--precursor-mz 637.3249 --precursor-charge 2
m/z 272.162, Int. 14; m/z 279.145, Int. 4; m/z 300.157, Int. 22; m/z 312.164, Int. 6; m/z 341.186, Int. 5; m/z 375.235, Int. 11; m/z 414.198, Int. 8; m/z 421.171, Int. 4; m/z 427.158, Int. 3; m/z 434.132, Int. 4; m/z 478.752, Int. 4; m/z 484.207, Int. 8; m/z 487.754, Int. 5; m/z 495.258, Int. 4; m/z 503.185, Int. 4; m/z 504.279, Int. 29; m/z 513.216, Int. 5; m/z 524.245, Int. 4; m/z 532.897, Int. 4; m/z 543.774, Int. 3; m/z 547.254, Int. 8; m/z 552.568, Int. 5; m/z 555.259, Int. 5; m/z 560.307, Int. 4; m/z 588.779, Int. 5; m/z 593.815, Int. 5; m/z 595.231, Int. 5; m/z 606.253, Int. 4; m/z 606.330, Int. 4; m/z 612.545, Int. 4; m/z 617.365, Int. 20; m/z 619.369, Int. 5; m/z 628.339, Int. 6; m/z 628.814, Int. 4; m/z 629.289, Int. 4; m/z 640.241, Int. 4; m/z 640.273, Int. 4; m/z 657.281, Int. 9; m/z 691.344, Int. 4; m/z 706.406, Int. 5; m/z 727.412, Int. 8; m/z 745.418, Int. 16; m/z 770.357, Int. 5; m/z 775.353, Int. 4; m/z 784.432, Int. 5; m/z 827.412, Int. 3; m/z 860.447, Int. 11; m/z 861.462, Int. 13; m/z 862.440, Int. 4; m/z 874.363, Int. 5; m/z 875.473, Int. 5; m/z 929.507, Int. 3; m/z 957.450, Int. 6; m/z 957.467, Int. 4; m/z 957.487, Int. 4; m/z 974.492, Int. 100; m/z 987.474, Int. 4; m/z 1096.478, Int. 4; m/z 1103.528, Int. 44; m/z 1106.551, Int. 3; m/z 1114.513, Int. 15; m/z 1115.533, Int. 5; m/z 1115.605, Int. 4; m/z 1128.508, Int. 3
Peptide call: [Carbamidomethyl]-LENDQIESLR
Confidence in the match: 80%
Peaks accounted for:
mz,ion
272.16,a2
300.16,b2
375.24,y3
414.20,b3
478.75,y8-H2O++
487.75,y8++
504.28,y4
617.37,y5
628.81,precursor-NH3++
629.29,a5
657.28,b5
727.41,y6-H2O
745.42,y6
770.36,b6
860.45,y7
957.47,y8-NH3
974.49,y8
1103.53,y9

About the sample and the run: The sample originates from Homo sapiens. Experimental condition: strain: FreeStyle 293-F; material: cells; treatment: glucagon (1-29); dose: 1 µM; time: 10 min. The protease used was trypsin.